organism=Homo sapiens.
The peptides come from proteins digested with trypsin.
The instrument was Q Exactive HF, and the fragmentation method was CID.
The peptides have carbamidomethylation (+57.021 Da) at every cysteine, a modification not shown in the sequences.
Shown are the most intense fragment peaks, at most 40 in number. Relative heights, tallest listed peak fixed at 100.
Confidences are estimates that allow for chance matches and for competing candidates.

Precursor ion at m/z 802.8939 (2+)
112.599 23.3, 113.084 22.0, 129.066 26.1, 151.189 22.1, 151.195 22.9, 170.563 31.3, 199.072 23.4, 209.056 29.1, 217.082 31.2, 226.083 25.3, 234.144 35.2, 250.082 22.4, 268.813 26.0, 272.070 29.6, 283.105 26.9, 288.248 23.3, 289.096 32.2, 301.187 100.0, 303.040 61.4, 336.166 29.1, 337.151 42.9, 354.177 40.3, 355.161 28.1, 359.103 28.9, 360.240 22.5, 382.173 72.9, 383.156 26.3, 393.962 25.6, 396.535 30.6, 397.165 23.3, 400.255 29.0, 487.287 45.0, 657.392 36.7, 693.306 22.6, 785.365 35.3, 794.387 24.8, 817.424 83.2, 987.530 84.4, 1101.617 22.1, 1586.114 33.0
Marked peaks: b2-NH3 (272.070), b2 (289.096), y3 (301.187), b3-NH3 (359.103), y4 (400.255), y5 (487.287), y7 (657.392), y8 (817.424), y10 (987.530)
Best match: QCSELGICAVSVGPK
Chance of being right: 0.99
PTMs: only the fixed ones | Molecular formula: C66H113N19O23S2 | Calculated monoisotopic mass: 1603.7698 Da | Error: +2.1 ppm | Bond coverage: 7 of 14 | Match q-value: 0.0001 | Species: Homo sapiens | Measured neutral mass: 1603.773 Da | Residues the ladder does not order: Q1-C2, S3-L5, G6-I7, A9-V10, G13-K15